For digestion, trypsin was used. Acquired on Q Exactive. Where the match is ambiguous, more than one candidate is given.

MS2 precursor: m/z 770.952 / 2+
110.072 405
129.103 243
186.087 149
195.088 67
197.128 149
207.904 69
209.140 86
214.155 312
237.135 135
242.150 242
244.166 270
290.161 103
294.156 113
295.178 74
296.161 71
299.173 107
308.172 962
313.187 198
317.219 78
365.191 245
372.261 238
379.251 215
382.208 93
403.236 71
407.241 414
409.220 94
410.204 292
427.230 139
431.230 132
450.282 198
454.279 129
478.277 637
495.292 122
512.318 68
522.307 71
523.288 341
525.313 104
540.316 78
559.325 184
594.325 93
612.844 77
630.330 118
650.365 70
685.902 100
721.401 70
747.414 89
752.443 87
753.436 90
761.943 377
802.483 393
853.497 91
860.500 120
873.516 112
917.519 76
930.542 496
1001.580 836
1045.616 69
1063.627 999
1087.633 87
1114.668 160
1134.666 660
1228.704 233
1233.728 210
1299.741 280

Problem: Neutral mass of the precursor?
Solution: By the relation M = (m/z − 1.00728) × 2, M is 1539.889 Da.

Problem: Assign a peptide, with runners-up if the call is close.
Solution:
1. IGHVAPLTGGIAHLGK	99%

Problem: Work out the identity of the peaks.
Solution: 1063.63 [y11] | 308.17 [b3] | 1134.67 [y12] | 478.28 [b5] | 407.24 [b4] | 110.07 [immonium H] | 761.94 [parent-H2O++] | 365.19 [int GHVA] | 129.10 [y1-H2O] | 1233.73 [y13] | 450.28 [a5] | 559.33 [y12-NH3++] | 237.14 [int HV] | 454.28 [y4] | 294.16 [int GHV] | 299.17 [int GGIA] | 525.31 [y5] | 290.16 [b3-H2O] | 685.90 [y14++] | 853.50 [y9] | 1087.63 [b12] | 752.44 [y8] | 209.14 [int HV-CO] | 317.22 [y3] | 612.84 [b13++] | 1045.62 [y11-H2O] | 195.09 [int GH]
Probable co-eluting peptide: QLANIAGAPYGIKPK [z=2] - 242.15 [b2] | 244.17 [y2] | 313.19 [b3] | 372.26 [y3] | 427.23 [b4] | 540.32 [b5] | 802.48 [y7] | 873.52 [y8] | 930.54 [y9] | 1001.58 [y10] | 1114.67 [y11] | 1228.70 [y12] | 1299.74 [y13]